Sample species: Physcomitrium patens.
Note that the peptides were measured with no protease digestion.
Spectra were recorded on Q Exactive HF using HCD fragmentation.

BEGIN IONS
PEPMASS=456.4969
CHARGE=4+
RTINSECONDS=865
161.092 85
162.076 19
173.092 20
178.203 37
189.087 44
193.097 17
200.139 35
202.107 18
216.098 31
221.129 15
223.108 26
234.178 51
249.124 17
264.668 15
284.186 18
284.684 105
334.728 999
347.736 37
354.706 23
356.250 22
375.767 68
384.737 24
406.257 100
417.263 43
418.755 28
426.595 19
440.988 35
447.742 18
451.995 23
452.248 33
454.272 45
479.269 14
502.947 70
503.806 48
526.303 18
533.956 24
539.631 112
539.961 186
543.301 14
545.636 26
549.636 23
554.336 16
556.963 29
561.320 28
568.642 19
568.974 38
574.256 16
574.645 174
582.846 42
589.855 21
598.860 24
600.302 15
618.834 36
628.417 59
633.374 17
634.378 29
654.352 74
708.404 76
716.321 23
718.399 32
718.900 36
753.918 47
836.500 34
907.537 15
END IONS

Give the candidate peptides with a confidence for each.
- TSQAKADDVAKGAKKTFG: 99%

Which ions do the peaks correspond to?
{"574.645": "y17(3+)", "161.092": "a2", "708.404": "y7", "654.352": "y13(2+)", "502.947": "y15(3+)", "503.806": "y10(2+)", "753.918": "y15(2+)", "454.272": "y9(2+)", "189.087": "b2", "718.900": "y14(2+) iso1", "618.834": "y12(2+)", "836.500": "y8", "452.248": "y4", "718.399": "y14(2+)", "418.755": "y8(2+)", "561.320": "y11(2+)", "223.108": "y2", "545.636": "y16(3+)", "354.706": "y7(2+)", "451.995": "precursor-H2O(4+)", "633.374": "y6-H2O", "907.537": "y9", "479.269": "y14(3+)"}

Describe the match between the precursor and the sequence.
Compared with the calculated m/z (456.4969), the error amounts to 0.0 ppm.

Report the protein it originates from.
Uncharacterized protein (LOC112281944, A9RJU4), residues 193 to 210.

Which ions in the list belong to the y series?
y2, y4, y7, y8, y9, y10, y11, y12, y13, y14, y15, y16 and y17.